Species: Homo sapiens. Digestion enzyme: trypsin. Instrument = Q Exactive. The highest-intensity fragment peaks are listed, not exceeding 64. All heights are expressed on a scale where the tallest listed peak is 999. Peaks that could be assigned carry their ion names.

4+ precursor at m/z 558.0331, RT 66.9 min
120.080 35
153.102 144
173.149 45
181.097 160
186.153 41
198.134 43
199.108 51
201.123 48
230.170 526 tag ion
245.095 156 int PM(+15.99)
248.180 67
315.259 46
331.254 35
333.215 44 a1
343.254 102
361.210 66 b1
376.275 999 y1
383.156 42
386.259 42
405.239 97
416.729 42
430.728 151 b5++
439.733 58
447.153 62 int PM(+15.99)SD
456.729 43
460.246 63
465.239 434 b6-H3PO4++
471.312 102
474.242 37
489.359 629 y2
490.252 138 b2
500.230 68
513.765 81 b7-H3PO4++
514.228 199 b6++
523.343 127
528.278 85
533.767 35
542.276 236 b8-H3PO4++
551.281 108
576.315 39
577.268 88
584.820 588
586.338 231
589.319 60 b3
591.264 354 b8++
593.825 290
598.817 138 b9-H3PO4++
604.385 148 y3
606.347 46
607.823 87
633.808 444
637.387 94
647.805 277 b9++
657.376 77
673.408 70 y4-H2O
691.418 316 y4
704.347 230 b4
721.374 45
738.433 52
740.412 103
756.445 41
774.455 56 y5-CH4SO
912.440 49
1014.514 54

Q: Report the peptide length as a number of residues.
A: A total of 15 residues.

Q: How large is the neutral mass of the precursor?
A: That works out to 2228.103 Da: (m/z − 1.00728) × 4.

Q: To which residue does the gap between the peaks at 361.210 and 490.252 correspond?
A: Here the gap is 129.042, a match for glutamate (E) with its residue mass of 129.043.

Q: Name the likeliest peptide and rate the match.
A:
* (+229.16)-MEVDRS(+79.97)PGLPM(+15.99)SDLK(+229.16) - 99%